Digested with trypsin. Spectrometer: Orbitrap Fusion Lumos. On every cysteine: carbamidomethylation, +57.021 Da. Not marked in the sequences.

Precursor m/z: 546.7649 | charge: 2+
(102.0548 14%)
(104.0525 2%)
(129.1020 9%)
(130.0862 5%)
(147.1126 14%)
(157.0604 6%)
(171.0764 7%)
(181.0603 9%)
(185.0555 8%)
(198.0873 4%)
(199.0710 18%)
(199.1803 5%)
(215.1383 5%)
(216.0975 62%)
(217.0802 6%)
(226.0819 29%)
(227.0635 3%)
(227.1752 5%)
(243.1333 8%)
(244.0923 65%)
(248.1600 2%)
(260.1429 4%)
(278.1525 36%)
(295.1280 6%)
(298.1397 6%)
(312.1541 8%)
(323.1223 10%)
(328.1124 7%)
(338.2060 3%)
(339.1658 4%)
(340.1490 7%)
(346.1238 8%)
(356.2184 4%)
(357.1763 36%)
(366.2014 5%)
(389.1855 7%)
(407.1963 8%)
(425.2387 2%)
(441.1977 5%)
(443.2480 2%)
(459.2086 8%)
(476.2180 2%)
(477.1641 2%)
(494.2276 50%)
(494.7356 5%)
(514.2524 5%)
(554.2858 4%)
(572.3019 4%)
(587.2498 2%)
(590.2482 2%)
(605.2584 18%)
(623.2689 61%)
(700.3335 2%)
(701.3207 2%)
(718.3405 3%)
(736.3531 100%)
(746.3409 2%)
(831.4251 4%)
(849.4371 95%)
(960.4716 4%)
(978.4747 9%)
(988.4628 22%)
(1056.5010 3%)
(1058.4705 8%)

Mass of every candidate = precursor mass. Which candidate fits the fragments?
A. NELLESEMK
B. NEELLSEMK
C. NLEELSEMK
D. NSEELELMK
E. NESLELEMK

A, namely NELLESEMK.

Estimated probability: 99%
Fragment assignments: 736.35 -> y(6), 849.44 -> y(7), 244.09 -> b(2), 216.10 -> a(2), 623.27 -> y(5), 494.23 -> y(4), 357.18 -> b(3), 278.15 -> y(2), 226.08 -> b(2)-H2O, 605.26 -> y(5)-H2O, 199.07 -> internal ES-H2O, 102.05 -> immonium E, 147.11 -> y(1), 978.47 -> y(8), 129.10 -> y(1)-H2O, 346.12 -> internal ESE, 407.20 -> y(3), 459.21 -> internal LESE, 243.13 -> internal EL, 340.15 -> b(3)-NH3, 389.19 -> y(3)-H2O, 328.11 -> internal ESE-H2O, 217.08 -> internal ES, 130.09 -> y(1)-NH3, 215.14 -> internal EL-CO, 227.18 -> internal LL, 199.18 -> internal LL-CO, 960.47 -> y(8)-H2O, 831.43 -> y(7)-H2O, 356.22 -> internal ELL, 260.14 -> y(2)-H2O, 339.17 -> b(3)-H2O, 338.21 -> internal ELL-H2O, 227.06 -> b(2)-NH3, 718.34 -> y(6)-H2O, 104.05 -> immonium M, 476.22 -> y(4)-H2O, 477.16 -> internal ESEM, 443.25 -> internal LLES